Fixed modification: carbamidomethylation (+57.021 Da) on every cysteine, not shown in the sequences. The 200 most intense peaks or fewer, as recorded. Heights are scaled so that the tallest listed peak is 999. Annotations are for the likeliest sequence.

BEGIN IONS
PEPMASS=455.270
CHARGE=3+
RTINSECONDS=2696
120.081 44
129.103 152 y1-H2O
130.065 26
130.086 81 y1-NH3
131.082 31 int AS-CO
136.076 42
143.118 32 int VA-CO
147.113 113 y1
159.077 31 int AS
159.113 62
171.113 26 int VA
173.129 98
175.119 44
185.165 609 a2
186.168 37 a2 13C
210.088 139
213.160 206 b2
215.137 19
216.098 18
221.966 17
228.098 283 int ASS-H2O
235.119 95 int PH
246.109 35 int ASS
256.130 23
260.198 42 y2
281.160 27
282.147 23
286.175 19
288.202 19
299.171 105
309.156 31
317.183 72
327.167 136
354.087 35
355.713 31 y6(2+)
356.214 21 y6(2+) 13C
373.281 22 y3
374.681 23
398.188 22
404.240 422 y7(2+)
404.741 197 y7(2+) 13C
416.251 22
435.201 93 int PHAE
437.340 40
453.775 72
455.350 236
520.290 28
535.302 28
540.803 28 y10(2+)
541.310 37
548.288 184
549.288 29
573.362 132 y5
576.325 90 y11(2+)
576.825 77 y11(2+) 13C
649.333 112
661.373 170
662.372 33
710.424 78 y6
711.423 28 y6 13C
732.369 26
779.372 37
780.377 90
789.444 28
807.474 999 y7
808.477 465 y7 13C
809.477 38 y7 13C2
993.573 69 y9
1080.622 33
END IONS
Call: IVASSVPHAEILK
ID confidence: very strong, 99%
Also possible: -
Mods: none | Elemental formula: C62H106N16O18 | Calculated mass: 1362.7871 Da

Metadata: Cleavage enzyme: trypsin. Fragmentation was carried out by HCD, with Q Exactive as the instrument.